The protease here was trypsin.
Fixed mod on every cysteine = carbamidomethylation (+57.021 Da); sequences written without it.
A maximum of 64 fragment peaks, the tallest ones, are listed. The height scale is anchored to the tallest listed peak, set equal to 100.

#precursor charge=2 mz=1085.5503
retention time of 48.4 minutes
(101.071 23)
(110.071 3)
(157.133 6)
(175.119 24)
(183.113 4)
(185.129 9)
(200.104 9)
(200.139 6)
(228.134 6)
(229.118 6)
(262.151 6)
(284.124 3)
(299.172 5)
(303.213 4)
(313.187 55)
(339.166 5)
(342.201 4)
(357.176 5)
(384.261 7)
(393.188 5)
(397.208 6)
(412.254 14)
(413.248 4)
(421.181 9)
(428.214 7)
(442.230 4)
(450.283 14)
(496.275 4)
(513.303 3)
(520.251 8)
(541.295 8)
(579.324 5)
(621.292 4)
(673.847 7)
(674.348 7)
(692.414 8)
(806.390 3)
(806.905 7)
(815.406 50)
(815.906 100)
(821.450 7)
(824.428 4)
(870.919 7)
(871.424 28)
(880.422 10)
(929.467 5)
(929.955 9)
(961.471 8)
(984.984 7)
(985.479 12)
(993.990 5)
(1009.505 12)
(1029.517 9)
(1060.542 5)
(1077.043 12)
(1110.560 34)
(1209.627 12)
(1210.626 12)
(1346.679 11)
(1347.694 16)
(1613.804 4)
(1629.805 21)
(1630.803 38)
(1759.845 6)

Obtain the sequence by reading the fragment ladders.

Neutral precursor mass: 2169.086 Da, from m/z 1085.5503 at charge 2+.

Reading from the C-terminal end, the y series starts at water plus a proton (19.018):
y1 175.119: +156.101 = R
y2 303.213: +128.094 = K
y3 450.283: +147.070 = F
y4 579.324: +129.041 = E
y5 692.414: +113.090 = L/I
y6 821.450: +129.036 = E
y8 1009.505: +188.055 = maybe G + M; order not shown
y9 1110.560: +101.055 = T
y10 1209.627: +99.067 = V
y11 1346.679: +137.052 = H
y? 1629.805: +283.126 = maybe P + W; order not shown
Delta (MH+ - last y): 540.29 = a stretch that the mass alone does not identify

The b series is read from the N-terminus and starts from a proton (1.007):
b2 185.129: +184.122 = maybe A + L/I; order not shown
b3 313.187: +128.058 = Q
b4 412.254: +99.067 = V
b5 541.295: +129.041 = E
b? 961.471: +420.176 = a stretch that the mass alone does not identify
b? 1060.542: +99.071 = V

Sequence with mass gaps: (184.122 Da)QVE(283.126 Da)HVT(188.055 Da)ELEFKR. L = Leu or Ile.

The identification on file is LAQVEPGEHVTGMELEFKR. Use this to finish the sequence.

184.122 Da is LA, whose residues add up to 184.121.
283.126 Da is PGE, whose residues add up to 283.117.
188.055 Da is GM, whose residues add up to 188.062.
The whole peptide comes to 2169.089 Da, against 2169.086 measured.

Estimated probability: 99%
Labelled peaks: [(101.071, "imm(Q)"), (110.071, "imm(H)"), (157.133, "a2"), (175.119, "y1"), (185.129, "b2"), (200.104, "internal AQ"), (200.139, "internal QV-CO"), (228.134, "internal QV"), (229.118, "internal VE"), (284.124, "internal EPG"), (299.172, "internal AQV"), (303.213, "y2"), (313.187, "b3"), (339.166, "internal QVE-H2O"), (357.176, "internal QVE"), (384.261, "a4"), (412.254, "b4"), (421.181, "internal PGEH"), (428.214, "internal AQVE"), (450.283, "y3"), (513.303, "a5"), (520.251, "internal PGEHV"), (541.295, "b5"), (579.324, "y4"), (673.847, "y11++"), (674.348, "y11++ 13C"), (692.414, "y5"), (815.406, "y14++"), (821.450, "y6"), (870.919, "y15-H2O++"), (929.467, "y16++"), (961.471, "b9"), (984.984, "y17-NH3++"), (985.479, "y17-NH3++ 13C"), (1009.505, "y8"), (1060.542, "b10"), (1077.043, "precursor-NH3++"), (1110.560, "y9"), (1209.627, "y10"), (1210.626, "y10 13C"), (1346.679, "y11"), (1347.694, "y11 13C"), (1629.805, "y14"), (1630.803, "y14 13C")]